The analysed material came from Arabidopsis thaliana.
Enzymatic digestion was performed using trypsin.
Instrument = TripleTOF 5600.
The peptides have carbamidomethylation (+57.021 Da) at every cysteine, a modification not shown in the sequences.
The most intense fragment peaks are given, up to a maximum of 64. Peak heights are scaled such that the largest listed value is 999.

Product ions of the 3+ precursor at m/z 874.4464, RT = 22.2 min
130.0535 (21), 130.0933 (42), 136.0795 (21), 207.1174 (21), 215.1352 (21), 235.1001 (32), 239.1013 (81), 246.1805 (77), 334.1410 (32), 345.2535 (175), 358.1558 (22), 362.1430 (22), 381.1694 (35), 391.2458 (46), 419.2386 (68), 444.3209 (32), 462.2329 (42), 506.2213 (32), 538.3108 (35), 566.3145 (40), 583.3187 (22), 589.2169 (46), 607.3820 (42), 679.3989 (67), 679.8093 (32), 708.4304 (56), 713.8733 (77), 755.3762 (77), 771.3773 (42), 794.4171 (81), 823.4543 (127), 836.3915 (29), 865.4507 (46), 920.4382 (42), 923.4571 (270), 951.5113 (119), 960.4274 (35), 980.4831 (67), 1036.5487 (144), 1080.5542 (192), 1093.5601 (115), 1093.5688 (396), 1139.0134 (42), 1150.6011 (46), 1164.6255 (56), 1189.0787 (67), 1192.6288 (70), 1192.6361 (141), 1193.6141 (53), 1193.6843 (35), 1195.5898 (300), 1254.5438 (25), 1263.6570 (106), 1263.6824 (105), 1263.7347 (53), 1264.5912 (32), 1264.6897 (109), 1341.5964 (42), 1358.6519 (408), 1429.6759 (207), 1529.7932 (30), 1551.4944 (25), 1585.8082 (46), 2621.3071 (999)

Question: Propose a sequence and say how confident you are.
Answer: {"PAHLFLDEIGVAYDEQDTYVVVK": 0.99}

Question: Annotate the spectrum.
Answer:
- y2, 246.1805
- y3, 345.2535
- a4, 391.2458
- b4, 419.2386
- y4, 444.3209
- b8^2, 462.2329
- a5, 538.3108
- b5, 566.3145
- y5, 607.3820
- b6, 679.3989
- y6, 708.4304
- b13^2, 713.8733
- b14^2, 771.3773
- b7, 794.4171
- y7, 823.4543
- b8, 923.4571
- y8, 951.5113
- b9, 1036.5487
- y9, 1080.5542
- b10, 1093.5688
- b11, 1192.6361
- y10, 1195.5898
- b12, 1263.6824
- b12 isotope, 1264.6897
- y11-NH3, 1341.5964
- y11, 1358.6519
- y12, 1429.6759
- prec, 2621.3071

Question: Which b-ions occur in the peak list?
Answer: b4, b5, b6, b7, b8, b9, b10, b11, b12, b13 and b14.

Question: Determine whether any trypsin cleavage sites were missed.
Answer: No site was missed.